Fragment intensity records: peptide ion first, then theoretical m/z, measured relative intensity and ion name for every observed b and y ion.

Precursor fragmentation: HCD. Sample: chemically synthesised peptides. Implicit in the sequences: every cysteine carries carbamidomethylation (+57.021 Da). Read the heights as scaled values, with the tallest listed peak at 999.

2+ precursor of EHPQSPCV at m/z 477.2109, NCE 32
118.086/380 = y1
246.614/10 = b4++
267.109/410 = b2
278.117/350 = y2
290.130/70 = b5++
338.656/90 = b6++
364.162/100 = b3
375.170/330 = y3
418.671/20 = b7++
462.202/60 = y4
492.220/190 = b4
579.252/999 = b5
676.305/80 = b6
687.313/20 = y6
836.336/200 = b7

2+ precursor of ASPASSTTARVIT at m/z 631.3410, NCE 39
120.066/50 = y1
159.076/120 = b2
233.150/40 = y2
256.129/370 = b3
327.166/50 = b4
414.198/20 = b5
488.319/60 = y4
552.306/40 = y11++
559.356/130 = y5
660.404/240 = y6
761.452/270 = y7
848.484/410 = y8
930.464/40 = b10
935.516/999 = y9
1006.553/599 = y10
1029.532/20 = b11
1103.605/140 = y11

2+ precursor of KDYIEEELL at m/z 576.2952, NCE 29
132.102/519 = y1
245.186/270 = y2
389.685/40 = b6++
454.206/90 = b7++
503.271/10 = y4
510.748/20 = b8++
520.277/50 = b4
649.319/110 = b5
778.362/170 = b6
907.404/999 = b7
1020.488/420 = b8

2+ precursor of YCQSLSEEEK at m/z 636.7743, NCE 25
147.113/50 = y1
276.155/90 = y2
324.101/759 = b2
405.198/50 = y3
452.160/130 = b3
475.227/30 = y8++
534.241/60 = y4
539.192/70 = b4
555.243/470 = y9++
621.273/330 = y5
652.276/40 = b5
734.357/170 = y6
821.389/619 = y7
949.447/999 = y8
1109.478/140 = y9
1126.436/20 = b9

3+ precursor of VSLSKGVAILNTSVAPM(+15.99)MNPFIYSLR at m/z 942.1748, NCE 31
175.119/153 = y1
187.108/102 = b2
288.203/41 = y2
371.727/31 = b8++
375.235/255 = y3
387.224/51 = b4
428.269/102 = b9++
448.255/71 = y7++
484.811/92 = b10++
515.319/41 = b5
538.298/418 = y4
541.832/133 = b11++
572.340/102 = b6
592.356/163 = b12++
644.315/31 = y10++
651.382/173 = y5
671.409/235 = b7
692.841/785 = y11++
728.360/173 = y12++
742.446/285 = b8
798.451/102 = y6
855.530/601 = b9
895.504/968 = y7
968.614/387 = b10
1009.547/367 = y8
1082.657/92 = b11
1140.587/347 = y9
1270.737/61 = b13
1287.622/82 = y10
1369.805/61 = b14
1384.675/999 = y11
1440.842/133 = b15
1455.712/265 = y12
1554.781/61 = y13

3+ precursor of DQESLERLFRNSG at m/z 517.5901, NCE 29
244.093/160 = b2
373.135/20 = b3
425.238/50 = y7++
433.215/10 = y4
486.243/40 = b8++
489.759/130 = y8++
546.301/120 = y9++
580.284/30 = y5
589.817/500 = y10++
654.339/999 = y11++
693.368/20 = y6

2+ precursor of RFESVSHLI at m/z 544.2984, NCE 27
245.186/90 = y2
382.245/40 = y3
422.209/999 = b7++
433.219/10 = b3
469.277/20 = y4
478.751/509 = b8++
619.320/70 = b5
706.352/310 = b6
843.411/290 = b7

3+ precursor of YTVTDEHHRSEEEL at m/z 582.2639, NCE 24
132.102/50 = y1
265.118/260 = b2
518.744/20 = y8++
570.265/10 = b9++
583.265/60 = y9++
640.779/40 = y10++
691.303/280 = y11++
740.837/999 = y12++
742.824/30 = b12++
762.363/10 = y6
791.361/450 = y13++
807.345/120 = b13++
899.422/20 = y7

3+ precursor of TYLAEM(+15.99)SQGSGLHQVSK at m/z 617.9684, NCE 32
147.113/102 = y1
234.145/333 = y2
265.118/999 = b2
333.213/179 = y3
378.202/205 = b3
449.239/26 = b4
456.749/51 = y9++
461.272/179 = y4
564.294/128 = y11++
598.331/230 = y5
637.812/282 = y12++
702.333/230 = y13++
711.415/51 = y6
737.851/563 = y14++
768.436/154 = y7
794.393/538 = y15++
855.468/128 = y8
875.925/26 = y16++
912.490/512 = y9
1040.548/77 = y10
1127.580/282 = y11
1274.616/26 = y12

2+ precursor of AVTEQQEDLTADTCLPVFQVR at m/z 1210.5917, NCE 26
175.119/80 = y1
274.187/50 = y2
402.246/130 = y3
529.262/60 = b5
549.314/170 = y4
657.320/70 = b6
745.436/999 = y6
786.363/40 = b7
858.520/230 = y7
901.390/190 = b8
1014.474/200 = b9
1018.550/160 = y8
1115.521/80 = b10
1119.598/270 = y9
1234.625/280 = y10
1305.662/529 = y11
1406.710/430 = y12
1519.794/70 = y13
1634.821/260 = y14
1763.863/150 = y15

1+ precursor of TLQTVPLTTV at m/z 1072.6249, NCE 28
215.139/40 = b2
320.182/80 = y3
343.198/100 = b3
444.245/140 = b4
530.318/999 = y5
543.314/100 = b5
629.387/50 = y6
854.498/10 = b8

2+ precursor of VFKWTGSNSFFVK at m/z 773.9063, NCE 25
147.113/150 = y1
246.181/70 = y2
247.144/120 = b2
375.239/220 = b3
393.250/90 = y3
540.318/50 = y4
561.318/300 = b4
650.838/999 = y11++
662.366/130 = b5
724.372/300 = y12++
885.446/290 = y8
986.494/779 = y9
1154.563/90 = b10
1172.573/839 = y10
1300.668/130 = y11
1301.631/90 = b11
1400.700/60 = b12